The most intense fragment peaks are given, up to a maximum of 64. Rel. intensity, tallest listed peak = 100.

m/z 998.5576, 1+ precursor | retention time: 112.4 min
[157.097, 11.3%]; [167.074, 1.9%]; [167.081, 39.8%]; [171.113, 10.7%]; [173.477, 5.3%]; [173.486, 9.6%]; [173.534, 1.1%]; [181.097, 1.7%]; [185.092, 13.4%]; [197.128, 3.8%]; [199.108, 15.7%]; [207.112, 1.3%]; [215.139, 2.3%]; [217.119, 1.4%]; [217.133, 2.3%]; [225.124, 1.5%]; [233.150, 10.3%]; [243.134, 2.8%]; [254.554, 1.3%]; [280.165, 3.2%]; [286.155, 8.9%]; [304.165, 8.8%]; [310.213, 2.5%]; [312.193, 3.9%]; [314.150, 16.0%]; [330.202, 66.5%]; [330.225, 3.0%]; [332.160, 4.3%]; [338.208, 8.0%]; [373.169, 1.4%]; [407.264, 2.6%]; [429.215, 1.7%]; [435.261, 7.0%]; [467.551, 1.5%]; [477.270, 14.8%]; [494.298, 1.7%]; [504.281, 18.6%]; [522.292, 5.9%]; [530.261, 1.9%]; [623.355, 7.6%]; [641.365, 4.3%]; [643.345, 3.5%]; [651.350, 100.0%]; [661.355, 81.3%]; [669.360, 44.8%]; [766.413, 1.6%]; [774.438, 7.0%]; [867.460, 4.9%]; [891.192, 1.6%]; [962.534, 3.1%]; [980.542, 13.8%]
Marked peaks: 233.150 y2 +TL; 330.202 y3 +P; 477.270 y4 +F; 661.355 y6 +PS; 774.438 y7 +L; 225.124 b2 +[Gln->pyro-Glu]-QL; 338.208 b3 +L; 435.261 b4 +P; 522.292 b5 +S; 669.360 b6 +F; 766.413 b7 +P; 867.460 b8 +T; 215.139 y2-H2O; 312.193 y3-H2O; 643.345 y6-H2O; 504.281 b5-H2O; 651.350 b6-H2O; 197.128 a2; 310.213 a3; 407.264 a4; 494.298 a5; 641.365 a6; 980.542 prec-H2O; 157.097 internal-PS-CO; 167.081 internal-PS-H2O; 171.113 internal-PT-CO; 181.097 internal-PT-H2O; 185.092 internal-PS; 199.108 internal-PT; 314.150 internal-PSF-H2O; 332.160 internal-PSF; 429.215 internal-PSFP; 530.261 internal-PSFPT
First choice: [Gln->pyro-Glu]-QLLPSFPTL (confidence 99%)
Formula: C49H75N9O13
Calculated mass: 997.5484 Da
Precursor mass error: +1.9 ppm
Explained intensity: 89%
Bond coverage: 7 of 8
Taxon: Homo sapiens

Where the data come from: Source organism: Homo sapiens. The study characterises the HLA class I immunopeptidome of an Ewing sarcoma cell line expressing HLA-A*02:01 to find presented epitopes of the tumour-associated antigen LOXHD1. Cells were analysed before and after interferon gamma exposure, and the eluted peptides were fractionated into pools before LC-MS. Sample details: run type: fraction series; strain: SK-N-MC expressing HLA-A*02:01; material: cells; health: Ewing sarcoma; treatment: interferon gamma; dose: 100 IU/mL; time: 24 h; extract: HLA class I peptides (bb7.2 immunoprecipitation); fraction: 7. The peptides were measured without protease digestion. Instrument: Orbitrap Fusion; fragmentation: HCD.